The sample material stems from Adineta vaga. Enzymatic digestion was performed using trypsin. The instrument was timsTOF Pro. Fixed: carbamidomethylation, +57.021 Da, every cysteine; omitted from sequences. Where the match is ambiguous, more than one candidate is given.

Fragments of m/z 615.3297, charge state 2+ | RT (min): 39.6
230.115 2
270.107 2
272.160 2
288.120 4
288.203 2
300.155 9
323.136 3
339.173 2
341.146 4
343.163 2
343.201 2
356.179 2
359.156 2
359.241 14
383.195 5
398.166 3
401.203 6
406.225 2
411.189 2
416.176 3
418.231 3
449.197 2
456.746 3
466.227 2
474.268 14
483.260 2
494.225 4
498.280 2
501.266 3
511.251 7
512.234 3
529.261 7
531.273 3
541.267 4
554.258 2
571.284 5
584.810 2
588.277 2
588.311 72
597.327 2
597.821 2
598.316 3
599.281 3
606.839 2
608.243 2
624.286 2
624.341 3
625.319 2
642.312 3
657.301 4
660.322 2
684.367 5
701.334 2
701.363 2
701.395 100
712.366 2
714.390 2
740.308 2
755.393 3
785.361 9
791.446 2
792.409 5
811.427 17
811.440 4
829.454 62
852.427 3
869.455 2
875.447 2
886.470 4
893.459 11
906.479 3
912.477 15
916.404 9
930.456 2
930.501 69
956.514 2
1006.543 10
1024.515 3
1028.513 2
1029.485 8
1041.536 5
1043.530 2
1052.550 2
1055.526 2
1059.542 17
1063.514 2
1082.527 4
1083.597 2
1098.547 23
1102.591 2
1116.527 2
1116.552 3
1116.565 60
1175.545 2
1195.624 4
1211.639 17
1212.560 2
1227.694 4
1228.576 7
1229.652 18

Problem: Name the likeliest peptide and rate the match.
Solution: IGETQLNDALR - near certain, 99%

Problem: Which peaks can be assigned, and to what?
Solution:
230.12,int TQ
270.11,int GET-H2O
272.16,a3
288.12,int GET
288.20,y2
300.16,b3
341.15,int ETQ-H2O
343.16,int LND
343.20,int TQL
359.16,int ETQ
359.24,y3
383.20,b4-H2O
401.20,b4
406.23,y7-H2O++
416.18,int GETQ
456.75,y8-H2O++
474.27,y4
501.27,a5
511.25,b5-H2O
512.23,b5-NH3
529.26,b5
571.28,y5-NH3
588.31,y5
624.34,b6-H2O
625.32,b6-NH3
684.37,y6-NH3
701.40,y6
811.44,y7-H2O
829.45,y7
930.50,y8
1041.54,y9-H2O
1059.54,y9
1098.55,y10-H2O
1116.57,y10
1229.65,p

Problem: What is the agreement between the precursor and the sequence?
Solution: With a calculated m/z of 615.3279, the error comes to +3.0 ppm.

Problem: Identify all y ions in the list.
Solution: y2, y3, y4, y5, y6, y7, y8, y9 and y10.